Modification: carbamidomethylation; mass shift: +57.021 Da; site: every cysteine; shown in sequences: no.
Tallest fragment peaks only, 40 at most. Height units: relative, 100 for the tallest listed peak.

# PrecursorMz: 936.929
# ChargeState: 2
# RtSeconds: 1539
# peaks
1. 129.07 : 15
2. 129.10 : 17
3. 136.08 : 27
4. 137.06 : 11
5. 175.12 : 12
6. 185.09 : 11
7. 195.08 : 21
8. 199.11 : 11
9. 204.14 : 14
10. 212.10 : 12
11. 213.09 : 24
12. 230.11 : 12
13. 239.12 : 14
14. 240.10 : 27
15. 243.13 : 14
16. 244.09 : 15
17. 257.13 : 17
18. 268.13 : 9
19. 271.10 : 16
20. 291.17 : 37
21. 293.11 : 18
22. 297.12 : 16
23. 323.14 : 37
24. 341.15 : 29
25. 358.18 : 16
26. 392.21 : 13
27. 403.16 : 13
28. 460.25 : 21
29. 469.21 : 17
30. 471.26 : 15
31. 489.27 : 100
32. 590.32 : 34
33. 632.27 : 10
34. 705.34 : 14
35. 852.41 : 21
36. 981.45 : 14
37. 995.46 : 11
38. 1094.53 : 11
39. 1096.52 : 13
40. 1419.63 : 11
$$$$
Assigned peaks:
- y2, 204.14
- y3, 291.17
- y4, 392.21
- y5, 489.27
- y6, 590.32
- y7, 705.34
- y8, 852.41
- y9, 981.45
- y10, 1094.53
- y1-H2O, 129.10
- y5-H2O, 471.26
- b2-H2O, 213.09
- b3-H2O, 341.15
- b4-H2O, 469.21
- b5-H2O, 632.27
- internal-TP, 199.11
- internal-TQ-H2O, 212.10
- internal-TQ, 230.11
- internal-EL, 243.13
- internal-QQ, 257.13
- internal-YE, 293.11
- immonium Y, 136.08
Top hit: ETQQYELEFDTPTSGK
Confidence: 0.99
Mods: none; Cleavages seen: 9 of 15; Protein match: Pre-mRNA-splicing helicase BRR2 (BRR2, P32639); Species: Saccharomyces cerevisiae

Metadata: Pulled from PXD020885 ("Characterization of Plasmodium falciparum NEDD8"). Taxon: Saccharomyces cerevisiae. Sample details: strain: BY4741; material: anti-HA immunoprecipitate of cell lysate; genotype: rub1 deletion expressing HA-tagged P. falciparum NEDD8; treatment: anti-HA immunoprecipitation; medium: YPD; extract: in-gel tryptic digest. Proteins were proteolysed with trypsin. The measurements used Q Exactive HF as the mass spectrometer and HCD for fragmentation.